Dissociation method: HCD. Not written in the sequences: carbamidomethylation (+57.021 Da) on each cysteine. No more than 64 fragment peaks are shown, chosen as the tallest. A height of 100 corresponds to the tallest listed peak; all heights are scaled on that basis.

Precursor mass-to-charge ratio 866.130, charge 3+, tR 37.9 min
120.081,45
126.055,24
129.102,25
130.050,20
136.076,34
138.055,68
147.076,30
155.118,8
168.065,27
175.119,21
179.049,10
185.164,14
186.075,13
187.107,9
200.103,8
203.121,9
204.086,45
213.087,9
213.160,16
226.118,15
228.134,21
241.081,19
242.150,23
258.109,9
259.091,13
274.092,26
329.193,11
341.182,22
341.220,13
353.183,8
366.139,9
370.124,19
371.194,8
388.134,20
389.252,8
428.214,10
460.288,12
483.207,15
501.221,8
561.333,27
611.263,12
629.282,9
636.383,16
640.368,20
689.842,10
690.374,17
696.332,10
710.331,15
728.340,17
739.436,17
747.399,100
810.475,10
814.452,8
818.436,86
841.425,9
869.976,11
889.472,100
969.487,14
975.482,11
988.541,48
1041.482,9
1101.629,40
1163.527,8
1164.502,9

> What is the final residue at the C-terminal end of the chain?
Arginine, R.

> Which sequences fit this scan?
EEELQVIQPDKSVLVAAGETATLR, probability 0.99

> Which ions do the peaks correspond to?
175.119 -> y1; 185.164 -> internal VI-CO; 187.107 -> internal SV; 200.103 -> internal AAG; 213.087 -> internal PD; 213.160 -> internal VI; 226.118 -> internal QP; 228.134 -> internal QV; 241.081 -> b2-H2O; 242.150 -> internal LQ; 258.109 -> internal AGE; 259.091 -> b2; 341.182 -> internal PDK; 341.220 -> internal LQV; 353.183 -> internal ELQ-H2O; 370.124 -> b3-H2O; 371.194 -> internal ELQ; 388.134 -> b3; 389.252 -> y3; 428.214 -> internal PDKS; 460.288 -> y4; 483.207 -> b4-H2O; 501.221 -> b4; 561.333 -> y5; 611.263 -> b5-H2O; 629.282 -> b5; 640.368 -> internal PDKSVL; 689.842 -> b12-H2O^2; 690.374 -> y6; 710.331 -> b6-H2O; 728.340 -> b6; 747.399 -> y7; 814.452 -> y16^2; 818.436 -> y8; 841.425 -> b7; 869.976 -> y17-NH3^2; 889.472 -> y9; 969.487 -> b8; 988.541 -> y10; 1101.629 -> y11